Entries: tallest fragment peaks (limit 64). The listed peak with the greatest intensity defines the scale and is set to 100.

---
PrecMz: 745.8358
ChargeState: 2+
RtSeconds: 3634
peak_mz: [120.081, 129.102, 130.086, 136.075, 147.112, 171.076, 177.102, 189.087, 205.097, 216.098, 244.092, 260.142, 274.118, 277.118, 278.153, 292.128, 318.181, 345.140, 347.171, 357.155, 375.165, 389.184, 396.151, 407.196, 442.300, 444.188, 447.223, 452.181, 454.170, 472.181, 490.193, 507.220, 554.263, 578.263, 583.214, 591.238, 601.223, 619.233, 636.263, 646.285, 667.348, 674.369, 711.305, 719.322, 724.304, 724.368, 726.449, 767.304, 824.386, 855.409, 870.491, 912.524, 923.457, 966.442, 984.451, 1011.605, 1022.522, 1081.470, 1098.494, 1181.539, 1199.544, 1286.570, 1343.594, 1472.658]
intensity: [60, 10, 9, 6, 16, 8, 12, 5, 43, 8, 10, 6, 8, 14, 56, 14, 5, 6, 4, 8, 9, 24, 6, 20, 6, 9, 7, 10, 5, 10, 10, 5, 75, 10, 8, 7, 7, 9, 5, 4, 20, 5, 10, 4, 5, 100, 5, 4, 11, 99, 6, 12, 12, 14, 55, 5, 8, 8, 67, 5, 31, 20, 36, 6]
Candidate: FGSTNEMGIFEMK, firm, 99%
Modified residues: none | Calculated monoisotopic mass: 1489.6581 Da | Mass error: -0.7 ppm | Bonds covered: 12 of 12 | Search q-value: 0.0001 | Measured neutral mass: 1489.657 Da
Fragment matches: 120.081 -> imm(F), 129.102 -> y1-H2O, 130.086 -> y1-NH3, 147.112 -> y1, 171.076 -> internal-ST-H2O, 177.102 -> a2, 189.087 -> internal-ST, 205.097 -> b2, 216.098 -> internal-TN, 244.092 -> internal-NE, 260.142 -> y2-H2O, 274.118 -> b3-H2O, 277.118 -> internal-FE, 278.153 -> y2, 292.128 -> b3, 318.181 -> internal-GIF, 345.140 -> internal-TNE, 375.165 -> b4-H2O, 389.184 -> y3-H2O, 407.196 -> y3, 447.223 -> internal-GIFE, 490.193 -> b5-NH3, 507.220 -> b5, 554.263 -> y4, 619.233 -> b6-NH3, 636.263 -> b6, 667.348 -> y5, 724.368 -> y6, 767.304 -> b7, 855.409 -> y7, 966.442 -> y8-H2O, 984.451 -> y8, 1081.470 -> y9-NH3, 1098.494 -> y9, 1181.539 -> y10-H2O, 1199.544 -> y10, 1286.570 -> y11, 1343.594 -> y12

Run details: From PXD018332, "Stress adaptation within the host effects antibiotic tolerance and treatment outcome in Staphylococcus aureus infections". Biological source: Staphylococcus aureus. Recorded for this sample: extract: insoluble protein fraction, trypsin digest. Digest: trypsin. Instrument | Q Exactive.